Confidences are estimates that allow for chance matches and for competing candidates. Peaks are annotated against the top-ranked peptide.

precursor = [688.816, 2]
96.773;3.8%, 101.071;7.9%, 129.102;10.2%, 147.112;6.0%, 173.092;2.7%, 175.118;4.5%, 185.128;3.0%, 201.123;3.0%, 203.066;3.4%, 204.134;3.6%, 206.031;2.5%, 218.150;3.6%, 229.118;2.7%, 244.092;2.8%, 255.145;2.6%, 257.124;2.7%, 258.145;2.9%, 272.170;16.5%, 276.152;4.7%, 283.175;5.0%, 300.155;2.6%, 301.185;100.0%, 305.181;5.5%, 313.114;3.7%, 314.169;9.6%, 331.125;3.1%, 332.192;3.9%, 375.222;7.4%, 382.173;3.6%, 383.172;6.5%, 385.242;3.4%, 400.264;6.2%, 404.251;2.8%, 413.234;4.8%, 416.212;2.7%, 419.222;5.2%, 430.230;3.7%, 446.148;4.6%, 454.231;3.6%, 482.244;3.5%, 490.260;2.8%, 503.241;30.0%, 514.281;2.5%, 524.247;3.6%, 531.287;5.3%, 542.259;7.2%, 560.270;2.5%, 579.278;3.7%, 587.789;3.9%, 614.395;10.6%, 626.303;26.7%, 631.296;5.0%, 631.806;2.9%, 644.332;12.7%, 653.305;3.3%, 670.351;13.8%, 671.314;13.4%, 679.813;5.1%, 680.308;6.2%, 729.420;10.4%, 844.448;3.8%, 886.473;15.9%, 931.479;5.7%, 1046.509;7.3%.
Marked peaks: Q immonium = 101.071 | y1+ = 175.118 | b2+ = 203.066 | y2-NH3+ = 255.145 | y2+ = 272.170 | b3-H2O+ = 313.114 | b3+ = 331.125 | y3+ = 400.264 | b4+ = 446.148 | y10-NH3++ = 579.278 | y10++ = 587.789 | y5+ = 614.395 | y11++ = 631.296 | parent-H2O++ = 679.813 | parent-NH3++ = 680.308 | y6+ = 729.420 | y7+ = 844.448 | y8+ = 931.479 | y9+ = 1046.509
Peptide call: DSQDSDN[+0.9840]TIKPR (high)
PTMs: deamidation on N7; Elemental formula: C54H89N17O25; Share of listed intensity explained: 24%; Bond coverage: 10 of 11; Precursor neutral mass: 1375.617 Da; Order not shown by the fragments: T8-I9

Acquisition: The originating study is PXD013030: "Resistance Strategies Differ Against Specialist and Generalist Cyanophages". Sample conditions: organism: Synechococcus; treatment: cyanophage infection. Digestion protease: trypsin. Mass spectrometer: Q Exactive. Fragmentation method: HCD.